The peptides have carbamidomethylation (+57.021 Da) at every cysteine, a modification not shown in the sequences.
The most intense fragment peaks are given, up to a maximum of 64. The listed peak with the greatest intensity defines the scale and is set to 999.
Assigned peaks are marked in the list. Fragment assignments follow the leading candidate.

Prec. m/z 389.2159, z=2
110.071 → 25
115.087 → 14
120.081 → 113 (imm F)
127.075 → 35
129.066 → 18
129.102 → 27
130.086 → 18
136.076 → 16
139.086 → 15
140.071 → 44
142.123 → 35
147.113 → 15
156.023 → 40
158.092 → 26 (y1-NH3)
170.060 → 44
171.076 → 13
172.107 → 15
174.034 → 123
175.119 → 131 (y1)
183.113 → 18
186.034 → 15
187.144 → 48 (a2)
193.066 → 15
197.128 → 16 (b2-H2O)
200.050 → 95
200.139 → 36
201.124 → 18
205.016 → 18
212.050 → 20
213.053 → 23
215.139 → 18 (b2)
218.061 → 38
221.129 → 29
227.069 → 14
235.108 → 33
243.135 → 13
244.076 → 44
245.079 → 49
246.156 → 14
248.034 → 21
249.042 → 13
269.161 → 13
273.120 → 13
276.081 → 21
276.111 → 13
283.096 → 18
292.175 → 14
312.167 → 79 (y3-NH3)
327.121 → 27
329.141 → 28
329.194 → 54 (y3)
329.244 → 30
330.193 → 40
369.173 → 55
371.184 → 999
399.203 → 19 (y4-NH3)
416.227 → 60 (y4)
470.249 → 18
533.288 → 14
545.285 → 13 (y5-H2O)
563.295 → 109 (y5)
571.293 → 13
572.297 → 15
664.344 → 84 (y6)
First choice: ITFSPGR (0.99)
Modifications: none
Error: -1.1 ppm
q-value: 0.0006
Precursor neutral mass: 776.417 Da

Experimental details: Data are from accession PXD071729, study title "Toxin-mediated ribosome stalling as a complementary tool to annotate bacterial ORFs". Species: Mycobacterium tuberculosis H37Rv. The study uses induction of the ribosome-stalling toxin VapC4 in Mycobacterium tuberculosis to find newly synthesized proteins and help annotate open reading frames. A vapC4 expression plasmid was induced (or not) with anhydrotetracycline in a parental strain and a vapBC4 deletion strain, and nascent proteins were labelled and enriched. Protein digestion was performed with trypsin. Mass spectrometer: Orbitrap Eclipse.